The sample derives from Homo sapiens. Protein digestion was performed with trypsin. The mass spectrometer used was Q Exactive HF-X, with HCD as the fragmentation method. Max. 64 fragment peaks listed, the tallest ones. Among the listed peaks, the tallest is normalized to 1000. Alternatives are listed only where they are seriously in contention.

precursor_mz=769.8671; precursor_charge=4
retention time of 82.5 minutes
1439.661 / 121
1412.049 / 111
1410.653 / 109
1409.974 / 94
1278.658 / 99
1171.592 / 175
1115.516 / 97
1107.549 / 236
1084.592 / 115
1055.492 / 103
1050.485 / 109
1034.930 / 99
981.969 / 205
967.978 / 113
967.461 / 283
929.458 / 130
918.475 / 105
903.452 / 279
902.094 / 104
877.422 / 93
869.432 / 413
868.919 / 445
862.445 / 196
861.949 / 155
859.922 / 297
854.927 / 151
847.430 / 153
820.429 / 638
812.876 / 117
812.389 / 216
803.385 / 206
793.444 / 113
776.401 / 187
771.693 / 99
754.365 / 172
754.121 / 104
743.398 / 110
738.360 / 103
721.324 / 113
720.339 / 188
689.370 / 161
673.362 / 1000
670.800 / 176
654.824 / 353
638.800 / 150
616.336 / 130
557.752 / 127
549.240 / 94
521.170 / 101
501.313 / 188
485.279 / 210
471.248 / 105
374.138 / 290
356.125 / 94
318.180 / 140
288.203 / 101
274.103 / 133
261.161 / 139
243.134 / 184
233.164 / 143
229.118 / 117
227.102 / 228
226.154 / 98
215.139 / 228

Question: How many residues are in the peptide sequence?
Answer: Residues: 27.

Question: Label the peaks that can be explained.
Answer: y_2 +LR (288.203); y_4 +NV (501.313); y_5 +D (616.336); y_6 +G (673.362); y_7 +F (820.429); y_8 +M[Oxidation] (967.461); y_9 2+ +M[Oxidation] (557.752); y_11 2+ +PE (670.800); y_23 3+ (902.094); b_3 +SAD (274.103); b_7 (743.398); b_9 +AD (929.458); b_11 +EL (1171.592); b_12 2+ +H (654.824); b_13 +M (1439.661); b_13 2+ (720.339); b_15 2+ +PS (812.389); b_16 2+ +L (868.919); b_18 2+ +PE (981.969); b_19 2+ +M[Oxidation] (1055.492); y_9-NH3 2+ (549.240); y_11-CH4SO 2+ (638.800); b_15-H2O 2+ (803.385); b_16-H2O 2+ (859.922); internal EL-CO (215.139); internal PE (227.102); internal VE (229.118); internal EL (243.134); internal PEM[Oxidation]-H2O (356.125); internal PEM[Oxidation] (374.138); internal PEM[Oxidation]M[Oxidation] (521.170)

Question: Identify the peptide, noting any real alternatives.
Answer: SADVEKLADELHMPSLPEM[Oxidation]M[Oxidation]FGDNVLR (confidence 99%)

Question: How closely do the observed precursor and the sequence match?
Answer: The calculated m/z is 769.8661, so the error is +1.3 ppm.